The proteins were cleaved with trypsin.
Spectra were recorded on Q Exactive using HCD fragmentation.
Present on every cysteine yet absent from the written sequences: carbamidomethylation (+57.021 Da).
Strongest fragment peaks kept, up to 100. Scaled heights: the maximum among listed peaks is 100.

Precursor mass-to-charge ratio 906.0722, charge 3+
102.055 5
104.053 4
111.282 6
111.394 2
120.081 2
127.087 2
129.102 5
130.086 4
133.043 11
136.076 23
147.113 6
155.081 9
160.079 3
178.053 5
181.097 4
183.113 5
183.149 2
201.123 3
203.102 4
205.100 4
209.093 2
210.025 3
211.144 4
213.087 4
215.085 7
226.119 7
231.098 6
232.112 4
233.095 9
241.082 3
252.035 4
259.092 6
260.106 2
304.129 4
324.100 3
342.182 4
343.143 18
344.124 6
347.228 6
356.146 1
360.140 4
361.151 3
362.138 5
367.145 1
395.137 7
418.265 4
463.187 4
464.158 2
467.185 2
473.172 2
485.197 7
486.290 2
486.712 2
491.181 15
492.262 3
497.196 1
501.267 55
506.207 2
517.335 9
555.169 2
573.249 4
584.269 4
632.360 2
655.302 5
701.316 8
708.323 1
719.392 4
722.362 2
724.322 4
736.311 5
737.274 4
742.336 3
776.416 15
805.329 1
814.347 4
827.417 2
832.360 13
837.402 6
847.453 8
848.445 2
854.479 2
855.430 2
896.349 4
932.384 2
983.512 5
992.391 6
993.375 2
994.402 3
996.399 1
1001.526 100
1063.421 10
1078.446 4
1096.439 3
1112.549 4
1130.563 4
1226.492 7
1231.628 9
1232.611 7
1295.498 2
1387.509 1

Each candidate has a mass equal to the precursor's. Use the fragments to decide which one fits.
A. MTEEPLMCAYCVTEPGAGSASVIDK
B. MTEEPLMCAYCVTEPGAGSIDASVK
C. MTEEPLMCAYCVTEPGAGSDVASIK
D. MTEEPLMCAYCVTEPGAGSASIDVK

Answer: C (MTEEPLMCAYCVTEPGAGSDVASIK). The counts of b and y ions that match are 17 for A, 17 for B, 20 for C and 17 for D.

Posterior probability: 99%
Peaks accounted for:
imm. E: 102.055
imm. M: 104.053
int PG-28: 127.087
y1-18: 129.102
y1-17: 130.086
imm. C(cam): 133.043
imm. Y: 136.076
y1: 147.113
int PG: 155.081
int PL-28: 183.149
y4-17^2: 201.123
int TE-28: 203.102
a2: 205.100
int PL: 211.144
int TE-18: 213.087
b2-18: 215.085
int PGA: 226.119
int TE: 231.098
int CV-28: 232.112
b2: 233.095
int EE-18: 241.082
int EE: 259.092
int CV: 260.106
int YC: 324.100
int PLM: 342.182
int CVT-18: 343.143
b3-18: 344.124
y3: 347.228
int EEP: 356.146
int TEE: 360.140
int CVT: 361.151
b3: 362.138
int CAY: 395.137
y4: 418.265
a4: 463.187
b4-18: 473.172
int PGAGSD: 485.197
b4: 491.181
y11-18^2: 492.262
y11^2: 501.267
y5: 517.335
int CAYC: 555.169
int PLMCA: 573.249
y6: 632.360
b6: 701.316
y7: 719.392
int PLMCAY: 736.311
y8: 776.416
b7-18: 814.347
b7: 832.360
y9: 847.453
y11-18: 983.512
b8: 992.391
y11: 1001.526
b9: 1063.421
y12-18: 1112.549
y12: 1130.563
b10: 1226.492
y13: 1231.628